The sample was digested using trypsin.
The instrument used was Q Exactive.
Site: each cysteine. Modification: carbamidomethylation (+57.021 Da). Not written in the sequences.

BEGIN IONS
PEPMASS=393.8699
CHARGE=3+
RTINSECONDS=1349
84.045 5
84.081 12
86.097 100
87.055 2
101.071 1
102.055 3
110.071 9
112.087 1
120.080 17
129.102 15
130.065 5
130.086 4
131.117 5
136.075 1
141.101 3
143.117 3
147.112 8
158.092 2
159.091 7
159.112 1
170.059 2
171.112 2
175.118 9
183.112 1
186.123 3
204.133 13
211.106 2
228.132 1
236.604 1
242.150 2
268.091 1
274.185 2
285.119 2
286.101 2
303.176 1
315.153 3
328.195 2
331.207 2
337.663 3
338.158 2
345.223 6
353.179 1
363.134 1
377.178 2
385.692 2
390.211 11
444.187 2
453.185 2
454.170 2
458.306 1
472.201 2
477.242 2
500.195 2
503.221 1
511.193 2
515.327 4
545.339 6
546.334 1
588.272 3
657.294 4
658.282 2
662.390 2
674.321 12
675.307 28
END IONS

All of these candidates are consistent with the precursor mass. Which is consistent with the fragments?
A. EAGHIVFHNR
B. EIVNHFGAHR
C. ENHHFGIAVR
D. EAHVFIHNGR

Answer: C

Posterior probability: 99%
Assigned peaks: 84.045 [immonium E-H2O] | 86.097 [immonium L/I] | 87.055 [immonium N] | 102.055 [a1+] | 110.071 [immonium H] | 112.087 [immonium R-NH3] | 120.080 [immonium F] | 143.117 [internal GI-CO] | 158.092 [y1-NH3+] | 171.112 [internal GI] | 175.118 [y1+] | 242.150 [internal GIA] | 274.185 [y2+] | 328.195 [y3-NH3+] | 345.223 [y3+] | 363.134 [b3-H2O+] | 458.306 [y4+] | 500.195 [b4-H2O+] | 515.327 [y5+] | 662.390 [y6+]